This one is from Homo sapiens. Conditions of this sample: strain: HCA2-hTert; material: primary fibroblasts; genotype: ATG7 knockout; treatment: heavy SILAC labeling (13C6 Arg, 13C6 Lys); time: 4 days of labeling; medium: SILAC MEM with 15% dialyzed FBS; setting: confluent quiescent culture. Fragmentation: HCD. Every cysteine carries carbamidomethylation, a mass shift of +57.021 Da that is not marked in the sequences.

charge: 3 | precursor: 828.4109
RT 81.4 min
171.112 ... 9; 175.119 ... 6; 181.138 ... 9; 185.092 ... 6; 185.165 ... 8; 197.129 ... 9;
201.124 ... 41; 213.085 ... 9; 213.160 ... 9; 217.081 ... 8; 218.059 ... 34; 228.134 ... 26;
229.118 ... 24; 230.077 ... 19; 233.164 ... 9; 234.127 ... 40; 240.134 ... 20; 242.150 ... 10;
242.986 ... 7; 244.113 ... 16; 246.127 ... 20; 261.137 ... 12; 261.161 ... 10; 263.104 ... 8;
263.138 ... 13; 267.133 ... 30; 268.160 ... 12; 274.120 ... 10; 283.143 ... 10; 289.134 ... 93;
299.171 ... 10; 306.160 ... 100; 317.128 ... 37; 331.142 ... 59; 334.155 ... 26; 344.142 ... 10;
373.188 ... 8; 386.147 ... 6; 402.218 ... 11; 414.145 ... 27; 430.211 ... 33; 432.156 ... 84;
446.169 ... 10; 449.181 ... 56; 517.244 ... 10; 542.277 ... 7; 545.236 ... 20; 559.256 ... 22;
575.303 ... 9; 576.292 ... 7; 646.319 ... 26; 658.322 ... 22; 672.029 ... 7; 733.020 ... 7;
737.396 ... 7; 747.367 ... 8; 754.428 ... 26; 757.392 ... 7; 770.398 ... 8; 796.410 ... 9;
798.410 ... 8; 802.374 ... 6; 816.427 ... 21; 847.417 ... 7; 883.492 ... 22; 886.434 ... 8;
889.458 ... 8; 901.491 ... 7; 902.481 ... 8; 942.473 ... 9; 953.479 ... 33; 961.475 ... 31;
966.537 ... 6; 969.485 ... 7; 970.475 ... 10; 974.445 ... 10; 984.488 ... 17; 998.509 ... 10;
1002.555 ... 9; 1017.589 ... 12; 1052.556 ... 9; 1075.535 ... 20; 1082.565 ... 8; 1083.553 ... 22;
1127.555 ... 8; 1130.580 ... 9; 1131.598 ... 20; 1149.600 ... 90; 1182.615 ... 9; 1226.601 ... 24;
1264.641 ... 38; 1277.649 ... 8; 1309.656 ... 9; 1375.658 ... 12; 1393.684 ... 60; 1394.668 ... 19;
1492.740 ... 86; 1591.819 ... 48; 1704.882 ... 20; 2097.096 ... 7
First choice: WFDIGCLVVEDPVHGIHLETF, probability 99%
Modified residues: only the fixed ones | Mass error: +4.7 ppm | Explained intensity: 44% | Bonds covered: 14 of 20 | From protein: Protein PRRC1 (PRRC1, Q96M27) | Neutral mass: 2482.211 Da | Order not shown by the fragments: W1-F2, G5-C6, G15-I16, H17-E19, T20-F21
What each peak is:
| m/z | ion |
|---|---|
| 267.133 | y2 |
| 306.160 | a2 |
| 331.142 | internal IGC |
| 334.155 | b2 |
| 344.142 | internal VED |
| 373.188 | internal CLV |
| 430.211 | internal GCLV |
| 446.169 | internal DIGC |
| 449.181 | b3 |
| 575.303 | y10^2 |
| 646.319 | y5 |
| 796.410 | y14^2 |
| 798.410 | y7-H2O |
| 816.427 | y7 |
| 953.479 | y8 |
| 961.475 | y17^2 |
| 1052.556 | y9 |
| 1075.535 | y19^2 |
| 1131.598 | y10-H2O |
| 1149.600 | y10 |
| 1264.641 | y11 |
| 1375.658 | y12-H2O |
| 1393.684 | y12 |
| 1492.740 | y13 |
| 1591.819 | y14 |
| 1704.882 | y15 |